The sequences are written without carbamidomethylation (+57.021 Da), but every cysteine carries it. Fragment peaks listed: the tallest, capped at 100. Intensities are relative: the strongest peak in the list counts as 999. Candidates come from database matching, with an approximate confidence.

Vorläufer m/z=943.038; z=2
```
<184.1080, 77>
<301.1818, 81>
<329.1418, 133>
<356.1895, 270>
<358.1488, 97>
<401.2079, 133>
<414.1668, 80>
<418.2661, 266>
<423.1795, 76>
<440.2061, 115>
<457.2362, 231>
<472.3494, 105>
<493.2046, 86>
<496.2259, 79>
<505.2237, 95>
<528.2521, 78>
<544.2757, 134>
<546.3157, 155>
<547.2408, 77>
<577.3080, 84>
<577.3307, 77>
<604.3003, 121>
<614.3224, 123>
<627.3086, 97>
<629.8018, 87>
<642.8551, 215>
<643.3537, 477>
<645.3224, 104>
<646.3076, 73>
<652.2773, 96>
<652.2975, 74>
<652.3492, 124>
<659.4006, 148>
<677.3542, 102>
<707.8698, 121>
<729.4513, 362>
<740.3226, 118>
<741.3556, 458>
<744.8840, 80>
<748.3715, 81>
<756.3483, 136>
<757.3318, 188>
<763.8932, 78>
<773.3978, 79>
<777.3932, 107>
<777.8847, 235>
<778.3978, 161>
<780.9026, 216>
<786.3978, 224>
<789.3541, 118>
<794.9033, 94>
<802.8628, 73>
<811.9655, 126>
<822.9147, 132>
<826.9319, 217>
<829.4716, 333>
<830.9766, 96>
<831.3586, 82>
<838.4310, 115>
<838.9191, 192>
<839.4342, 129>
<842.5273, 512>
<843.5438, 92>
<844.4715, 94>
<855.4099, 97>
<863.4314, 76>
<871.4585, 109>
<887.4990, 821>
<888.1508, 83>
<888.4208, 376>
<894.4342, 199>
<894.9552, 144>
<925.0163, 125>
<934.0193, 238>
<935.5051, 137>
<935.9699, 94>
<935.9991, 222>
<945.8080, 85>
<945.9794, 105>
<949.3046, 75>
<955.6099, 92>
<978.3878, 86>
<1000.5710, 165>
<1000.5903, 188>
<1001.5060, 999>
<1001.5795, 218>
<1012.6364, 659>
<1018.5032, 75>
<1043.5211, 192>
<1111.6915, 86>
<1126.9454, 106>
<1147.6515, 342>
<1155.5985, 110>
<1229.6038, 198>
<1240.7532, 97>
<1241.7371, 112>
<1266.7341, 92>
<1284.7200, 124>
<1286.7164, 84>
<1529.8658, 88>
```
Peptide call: NLQTSTEVGLIEQVLLK (99%)
Chemical formula: C83H145N21O28 | Calculated monoisotopic mass: 1884.0568 Da | Share of listed intensity explained: 25% | Bonds covered: 11 of 16 | Species: Homo sapiens | Order not shown by the fragments: N1-L2, E12-Q13, V14-K17
Peak identities:
356.1895 b3
440.2061 b4-NH3
457.2362 b4
472.3494 y4
544.2757 b5
627.3086 b6-H2O
645.3224 b6
729.4513 y6
756.3483 b7-H2O
757.3318 b7-NH3
829.4716 y15 2+
842.5273 y7
855.4099 b8-H2O
934.0193 precursor-H2O 2+
955.6099 y8
1012.6364 y9
1043.5211 b10
1111.6915 y10
1240.7532 y11
1529.8658 y14

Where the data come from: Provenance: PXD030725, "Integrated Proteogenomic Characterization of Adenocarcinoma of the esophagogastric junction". Sample organism: Homo sapiens. Conditions of this sample: material: esophagogastric junction tissue. The proteins were cleaved with trypsin. MS instrument: autoflex.